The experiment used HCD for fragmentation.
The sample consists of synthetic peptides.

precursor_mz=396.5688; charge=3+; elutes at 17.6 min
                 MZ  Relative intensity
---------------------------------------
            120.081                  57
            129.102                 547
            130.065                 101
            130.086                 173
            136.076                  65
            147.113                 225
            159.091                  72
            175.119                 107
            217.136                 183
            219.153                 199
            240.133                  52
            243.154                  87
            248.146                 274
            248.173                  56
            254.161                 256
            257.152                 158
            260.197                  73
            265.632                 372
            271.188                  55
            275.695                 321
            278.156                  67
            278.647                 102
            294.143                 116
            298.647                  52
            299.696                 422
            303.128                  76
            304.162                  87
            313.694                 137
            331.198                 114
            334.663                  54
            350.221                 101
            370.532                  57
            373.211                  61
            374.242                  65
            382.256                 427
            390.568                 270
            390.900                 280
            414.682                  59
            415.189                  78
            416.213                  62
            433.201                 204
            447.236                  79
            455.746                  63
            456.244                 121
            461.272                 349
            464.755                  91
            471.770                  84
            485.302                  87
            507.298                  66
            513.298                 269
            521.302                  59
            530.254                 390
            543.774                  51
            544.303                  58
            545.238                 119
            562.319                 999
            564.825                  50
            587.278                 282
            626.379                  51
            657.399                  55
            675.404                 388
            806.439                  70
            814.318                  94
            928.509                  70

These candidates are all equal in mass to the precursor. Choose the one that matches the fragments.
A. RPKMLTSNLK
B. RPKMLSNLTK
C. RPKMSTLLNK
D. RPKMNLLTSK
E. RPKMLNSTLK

Option A: RPKMLTSNLK. b and y ions matched: 16 for A, 11 for B, 9 for C, 8 for D and 14 for E.

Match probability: 0.99
Assignments: y1-H2O (129.102), y1-NH3 (130.086), y1 (147.113), b4-H2O++ (248.146), b2 (254.161), b4++ (257.152), y2 (260.197), int(TSN) (303.128), b5++ (313.694), y3 (374.242), b3 (382.256), parent-H2O+++ (390.568), parent-H2O+++ isotope (390.900), int(LTSN) (416.213), b8-H2O++ (455.746), b8-NH3++ (456.244), y4 (461.272), b8++ (464.755), a4 (485.302), y9-H2O++ (507.298), b4 (513.298), b9++ (521.302), y5-H2O (544.303), y5 (562.319), b5 (626.379), y6-H2O (657.399), y6 (675.404), y7 (806.439), b8 (928.509)